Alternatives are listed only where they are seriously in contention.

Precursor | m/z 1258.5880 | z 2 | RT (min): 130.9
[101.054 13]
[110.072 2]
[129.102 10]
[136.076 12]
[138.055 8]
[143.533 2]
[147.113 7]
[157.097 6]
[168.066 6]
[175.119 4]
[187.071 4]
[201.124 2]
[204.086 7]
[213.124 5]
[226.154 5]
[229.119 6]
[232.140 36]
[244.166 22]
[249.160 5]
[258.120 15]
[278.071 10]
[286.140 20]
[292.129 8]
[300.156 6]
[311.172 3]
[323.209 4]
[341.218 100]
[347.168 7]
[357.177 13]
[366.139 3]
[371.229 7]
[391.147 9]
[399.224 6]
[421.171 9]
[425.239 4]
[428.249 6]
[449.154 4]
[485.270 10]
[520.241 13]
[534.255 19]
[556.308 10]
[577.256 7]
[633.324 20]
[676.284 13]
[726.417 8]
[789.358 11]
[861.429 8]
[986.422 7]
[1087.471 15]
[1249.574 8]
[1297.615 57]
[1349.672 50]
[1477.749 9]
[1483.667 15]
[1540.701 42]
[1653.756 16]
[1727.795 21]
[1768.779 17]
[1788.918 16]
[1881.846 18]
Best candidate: VGEIC[Methylthio]QITC[Methylthio]KPEYAYGLAGSPPK
How sure: near certain, 99%
Other possibilities: none close
Monoisotopic mass: 2515.1619 Da
Precursor mass error: -0.2 ppm
Explained intensity: 43%
Matched peaks:
a2: 129.102
imm Y: 136.076
y1: 147.113
b2: 157.097
GE internal: 187.071
y2-H2O: 226.154
y2: 244.166
b3: 286.140
AYG internal: 292.129
GEI internal: 300.156
y3-H2O: 323.209
y3: 341.218
a4: 371.229
IC[Methylthio]Q internal: 391.147
b4: 399.224
y4: 428.249
GEIC[Methylthio] internal: 449.154
y5: 485.270
y6: 556.308
b6: 676.284
y8: 726.417
b7: 789.358
prec-H2O++: 1249.574
y13: 1349.672

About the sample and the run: Sample organism: Gallus gallus. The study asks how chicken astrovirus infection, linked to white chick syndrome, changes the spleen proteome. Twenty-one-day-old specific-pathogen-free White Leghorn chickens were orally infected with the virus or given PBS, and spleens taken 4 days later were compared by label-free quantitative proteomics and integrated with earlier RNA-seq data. The protease here was trypsin. The spectra were recorded on Q Exactive.